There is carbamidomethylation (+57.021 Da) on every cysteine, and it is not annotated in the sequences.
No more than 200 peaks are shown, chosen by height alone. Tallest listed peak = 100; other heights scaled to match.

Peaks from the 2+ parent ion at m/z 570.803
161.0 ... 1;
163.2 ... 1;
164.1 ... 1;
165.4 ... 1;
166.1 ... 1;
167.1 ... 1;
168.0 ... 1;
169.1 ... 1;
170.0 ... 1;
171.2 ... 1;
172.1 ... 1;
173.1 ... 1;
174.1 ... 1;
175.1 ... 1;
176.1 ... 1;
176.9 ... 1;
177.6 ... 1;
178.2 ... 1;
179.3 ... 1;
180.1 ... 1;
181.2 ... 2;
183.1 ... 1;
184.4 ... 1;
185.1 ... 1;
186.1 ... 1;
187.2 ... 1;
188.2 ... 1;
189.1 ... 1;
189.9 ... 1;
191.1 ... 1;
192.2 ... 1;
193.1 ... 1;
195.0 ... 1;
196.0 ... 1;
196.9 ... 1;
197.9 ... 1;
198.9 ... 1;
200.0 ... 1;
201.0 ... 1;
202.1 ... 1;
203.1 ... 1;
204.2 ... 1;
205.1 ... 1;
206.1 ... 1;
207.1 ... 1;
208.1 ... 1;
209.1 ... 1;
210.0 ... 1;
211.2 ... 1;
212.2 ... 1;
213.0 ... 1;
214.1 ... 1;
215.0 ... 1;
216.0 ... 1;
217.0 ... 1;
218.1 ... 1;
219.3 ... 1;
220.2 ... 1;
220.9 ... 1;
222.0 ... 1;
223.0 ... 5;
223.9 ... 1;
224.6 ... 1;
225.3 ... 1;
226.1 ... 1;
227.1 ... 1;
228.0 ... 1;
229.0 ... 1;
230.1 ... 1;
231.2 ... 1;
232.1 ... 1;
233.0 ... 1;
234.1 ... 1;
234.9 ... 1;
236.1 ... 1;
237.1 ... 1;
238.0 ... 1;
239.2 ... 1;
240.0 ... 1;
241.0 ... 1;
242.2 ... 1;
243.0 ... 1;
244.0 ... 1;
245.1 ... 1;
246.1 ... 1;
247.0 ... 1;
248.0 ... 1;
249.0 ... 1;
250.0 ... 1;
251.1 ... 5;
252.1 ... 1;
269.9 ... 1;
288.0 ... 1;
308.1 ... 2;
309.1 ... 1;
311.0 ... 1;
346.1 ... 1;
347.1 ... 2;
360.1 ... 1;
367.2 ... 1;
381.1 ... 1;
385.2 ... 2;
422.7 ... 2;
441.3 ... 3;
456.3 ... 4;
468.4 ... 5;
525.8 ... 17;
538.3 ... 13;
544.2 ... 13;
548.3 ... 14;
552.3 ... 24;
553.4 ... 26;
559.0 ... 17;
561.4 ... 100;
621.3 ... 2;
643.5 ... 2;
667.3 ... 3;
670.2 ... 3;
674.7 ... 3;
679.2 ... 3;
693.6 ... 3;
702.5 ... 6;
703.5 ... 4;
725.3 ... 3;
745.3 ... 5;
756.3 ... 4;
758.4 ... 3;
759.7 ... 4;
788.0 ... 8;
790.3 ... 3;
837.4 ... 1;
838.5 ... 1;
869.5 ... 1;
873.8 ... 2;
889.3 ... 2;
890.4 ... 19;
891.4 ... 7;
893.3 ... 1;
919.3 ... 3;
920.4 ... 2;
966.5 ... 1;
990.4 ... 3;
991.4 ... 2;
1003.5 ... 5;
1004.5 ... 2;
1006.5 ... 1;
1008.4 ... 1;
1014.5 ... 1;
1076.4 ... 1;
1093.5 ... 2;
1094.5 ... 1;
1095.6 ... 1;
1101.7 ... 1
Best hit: HINEVYYAK(+4)
Estimated confidence: confident, 99%
Other contenders: none
Modified residues: a SILAC label on K9; Formula: C53H73[2H]4N13O15; Bond coverage: 6 of 8; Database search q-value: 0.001
Peak labels: a2 (223.0) | b2 (251.1) | y4 (548.3) | prec-H2O²⁺ (561.4) | b6 (756.3) | y6-H2O (758.4) | y7 (890.4) | b7 (919.3) | b7 isotope (920.4) | b8 (990.4) | b8 isotope (991.4) | y8 (1003.5) | y8 isotope (1004.5)

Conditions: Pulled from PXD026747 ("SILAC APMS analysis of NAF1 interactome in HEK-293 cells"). Derived from Homo sapiens. enzyme=trypsin. These spectra were measured on LTQ Orbitrap Elite. Low-resolution MS/MS; allow 0.5 m/z on fragment masses.